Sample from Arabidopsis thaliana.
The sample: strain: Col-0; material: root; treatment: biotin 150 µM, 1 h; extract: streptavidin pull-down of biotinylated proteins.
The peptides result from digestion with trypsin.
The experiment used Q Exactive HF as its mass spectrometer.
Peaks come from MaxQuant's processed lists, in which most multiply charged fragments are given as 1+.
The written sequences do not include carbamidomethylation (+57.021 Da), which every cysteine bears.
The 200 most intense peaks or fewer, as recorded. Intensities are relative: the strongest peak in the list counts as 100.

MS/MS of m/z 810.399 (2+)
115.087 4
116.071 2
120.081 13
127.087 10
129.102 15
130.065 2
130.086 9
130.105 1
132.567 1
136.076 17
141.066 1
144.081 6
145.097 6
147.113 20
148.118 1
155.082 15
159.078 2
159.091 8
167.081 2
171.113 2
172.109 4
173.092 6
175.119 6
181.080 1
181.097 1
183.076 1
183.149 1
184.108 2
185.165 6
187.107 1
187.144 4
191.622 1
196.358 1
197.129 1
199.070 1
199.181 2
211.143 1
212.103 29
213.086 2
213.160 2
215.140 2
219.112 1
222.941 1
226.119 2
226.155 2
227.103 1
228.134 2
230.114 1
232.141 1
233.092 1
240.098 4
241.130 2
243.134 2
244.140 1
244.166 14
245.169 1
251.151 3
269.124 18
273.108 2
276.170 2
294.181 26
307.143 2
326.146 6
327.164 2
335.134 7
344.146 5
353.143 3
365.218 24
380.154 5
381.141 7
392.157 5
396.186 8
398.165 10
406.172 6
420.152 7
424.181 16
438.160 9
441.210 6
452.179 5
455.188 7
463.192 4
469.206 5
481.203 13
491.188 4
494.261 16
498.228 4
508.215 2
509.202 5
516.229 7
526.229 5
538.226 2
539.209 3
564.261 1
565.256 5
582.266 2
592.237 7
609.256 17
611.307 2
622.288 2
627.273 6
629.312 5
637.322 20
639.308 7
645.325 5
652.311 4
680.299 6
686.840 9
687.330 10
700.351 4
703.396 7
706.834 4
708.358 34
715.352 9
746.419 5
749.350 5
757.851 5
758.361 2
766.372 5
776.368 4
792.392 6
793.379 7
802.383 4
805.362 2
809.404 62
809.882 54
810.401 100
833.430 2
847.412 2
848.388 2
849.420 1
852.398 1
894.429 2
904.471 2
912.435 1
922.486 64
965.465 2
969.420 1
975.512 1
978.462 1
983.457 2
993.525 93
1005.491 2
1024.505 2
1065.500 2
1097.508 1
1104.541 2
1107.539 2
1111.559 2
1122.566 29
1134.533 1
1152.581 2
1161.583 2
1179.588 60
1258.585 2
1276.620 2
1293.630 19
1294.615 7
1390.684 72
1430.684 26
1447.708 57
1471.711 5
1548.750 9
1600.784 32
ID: ATGPNGEALTAE[Methyl]EAFK 0.90
Modified residues: methylation on E12
Elemental formula: C70H110N18O26
Explained intensity: 64%
Bond coverage: 14 of 15
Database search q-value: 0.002
Protein: Phenylalanine ammonia-lyase 1 (PAL1, P35510)
Protein positions: 233-248
Protein's organism: Arabidopsis thaliana
Observed mass: 1618.783 Da
Residues whose order the peaks leave open: L9-T10
Peak assignments: {"147.113": "y1 +K", "294.181": "y2 +F", "365.218": "y3 +A", "494.261": "y4 +E", "637.322": "y5 +E[Methyl]", "708.358": "y6 +A", "922.486": "y8 +LT", "993.525": "y9 +A", "1122.566": "y10 +E", "1179.588": "y11 +G", "1293.630": "y12 +N", "1390.684": "y13 +P", "1447.708": "y14 +G", "1548.750": "y15 +T", "173.092": "b2 +AT", "230.114": "b3 +G", "327.164": "b4 +P", "441.210": "b5 +N", "498.228": "b6 +G", "627.273": "b7 +E", "912.435": "b10 +ALT", "129.102": "y1-H2O", "130.086": "y1-NH3", "276.170": "y2-H2O", "904.471": "y8-H2O", "975.512": "y9-H2O", "1161.583": "y11-H2O", "686.840": "y13-H2O++", "687.330": "y13-NH3++", "1430.684": "y14-NH3", "715.352": "y14-H2O++", "766.372": "y15-NH3++", "155.082": "b2-H2O", "212.103": "b3-H2O", "424.181": "b5-NH3", "481.203": "b6-NH3", "680.299": "b8-H2O", "793.379": "b9-H2O", "894.429": "b10-H2O", "965.465": "b11-H2O", "145.097": "a2", "810.401": "precursor++", "187.144": "int LT-CO", "197.129": "int LT-H2O", "215.140": "int LT", "219.112": "int AF", "269.124": "int GPN", "273.108": "int E[Methyl]E", "326.146": "int GPNG", "344.146": "int AE[Methyl]E", "398.165": "int PNGE", "469.206": "int PNGEA", "120.081": "immonium F", "130.105": "y1-H2O isotope", "148.118": "y1 isotope"}